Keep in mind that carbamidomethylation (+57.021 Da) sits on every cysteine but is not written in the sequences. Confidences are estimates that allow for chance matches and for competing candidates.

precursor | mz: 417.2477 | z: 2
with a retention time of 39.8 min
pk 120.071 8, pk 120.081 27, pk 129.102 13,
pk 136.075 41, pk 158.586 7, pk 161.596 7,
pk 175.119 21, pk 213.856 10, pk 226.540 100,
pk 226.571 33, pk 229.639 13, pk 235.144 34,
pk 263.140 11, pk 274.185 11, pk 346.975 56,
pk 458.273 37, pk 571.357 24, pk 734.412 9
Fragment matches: y1 (175.12), y2 (274.19), y4 (458.27), y4++ (229.64), y5 (571.36), b2 (263.14), a2 (235.14), Y immonium (136.08)
Peptide call: VYLPSVR (near certain)
Mods: none
Calculated monoisotopic mass: 832.4807 Da
Share of listed intensity explained: 41%
Neutral mass: 832.481 Da

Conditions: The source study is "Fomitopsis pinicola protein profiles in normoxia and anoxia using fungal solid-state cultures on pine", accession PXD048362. Sample species: Fomitopsis pinicola. Digestion protease: trypsin. These spectra were measured on Orbitrap Exploris 480.